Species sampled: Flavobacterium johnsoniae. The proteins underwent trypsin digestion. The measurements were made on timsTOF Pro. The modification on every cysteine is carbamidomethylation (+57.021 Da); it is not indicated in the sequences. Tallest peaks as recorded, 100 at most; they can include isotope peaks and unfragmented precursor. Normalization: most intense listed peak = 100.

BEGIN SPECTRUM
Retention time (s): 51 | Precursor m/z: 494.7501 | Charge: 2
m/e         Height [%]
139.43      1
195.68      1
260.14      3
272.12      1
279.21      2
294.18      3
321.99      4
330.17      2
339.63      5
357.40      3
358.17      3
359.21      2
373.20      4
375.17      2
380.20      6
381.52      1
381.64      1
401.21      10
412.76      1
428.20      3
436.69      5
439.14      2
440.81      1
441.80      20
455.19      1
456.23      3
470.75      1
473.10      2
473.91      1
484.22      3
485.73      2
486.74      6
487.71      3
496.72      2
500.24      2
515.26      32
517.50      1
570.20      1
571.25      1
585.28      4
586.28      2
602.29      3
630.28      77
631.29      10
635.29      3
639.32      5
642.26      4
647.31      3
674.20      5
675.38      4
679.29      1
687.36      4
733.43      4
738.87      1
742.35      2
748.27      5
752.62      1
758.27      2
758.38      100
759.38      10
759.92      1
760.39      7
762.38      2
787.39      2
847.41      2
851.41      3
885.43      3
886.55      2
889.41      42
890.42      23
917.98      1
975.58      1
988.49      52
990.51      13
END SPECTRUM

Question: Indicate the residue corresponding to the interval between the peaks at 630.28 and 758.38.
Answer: A difference of 128.10 is observed; it matches lysine (K), residue mass 128.09.

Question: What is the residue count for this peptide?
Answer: Peptide length = 8 residues.

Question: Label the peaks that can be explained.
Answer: 401.21 is y3+ +PER; 515.26 is y4+ +N; 630.28 is y5+ +D; 758.38 is y6+ +K; 889.41 is y7+ +M; 359.21 is b3+ +VMK; 436.69 is y7-NH3++; 456.23 is b4-H2O+; 571.25 is b5-NH3+; 988.49 is prec+; 358.17 is int KDN; 375.17 is int MKD; 631.29 is y5+ isotope; 759.38 is y6+ isotope; 760.39 is y6+ 2nd isotope; 890.42 is y7+ isotope

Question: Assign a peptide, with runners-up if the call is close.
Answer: VMKDNPER - 99%

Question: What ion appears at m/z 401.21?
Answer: m/z 401.21: y3+, the last 3 residues (PER), charge 1+.

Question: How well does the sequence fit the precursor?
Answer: The m/z calculates to 494.7477, so the error is +4.9 ppm.

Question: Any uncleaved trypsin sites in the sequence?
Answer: 1, located after K3.